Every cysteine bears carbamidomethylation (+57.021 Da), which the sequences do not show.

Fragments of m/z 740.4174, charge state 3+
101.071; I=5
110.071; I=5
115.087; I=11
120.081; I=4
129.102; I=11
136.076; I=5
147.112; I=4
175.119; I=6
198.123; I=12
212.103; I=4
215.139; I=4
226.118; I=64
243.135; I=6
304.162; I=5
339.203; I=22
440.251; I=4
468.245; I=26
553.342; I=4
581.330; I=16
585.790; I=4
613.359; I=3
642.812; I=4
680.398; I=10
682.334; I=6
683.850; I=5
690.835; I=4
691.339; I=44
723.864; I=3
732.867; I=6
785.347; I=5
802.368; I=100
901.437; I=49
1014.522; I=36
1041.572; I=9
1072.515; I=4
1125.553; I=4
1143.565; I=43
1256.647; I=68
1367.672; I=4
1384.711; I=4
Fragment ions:
m/z 147.112: y1 +K
m/z 1041.572: y10
m/z 243.135: b2 +IE
m/z 613.359: b5 +EKL
m/z 129.102: y1-H2O
m/z 581.330: b10-NH3(2+)
m/z 215.139: a2
m/z 101.071: imm(Q)
Interpretation: IEEKLPILNQPTNQVVANAK
Match confidence: about even, 60%

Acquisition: Protease: trypsin. Source instrument: Orbitrap Exploris 480.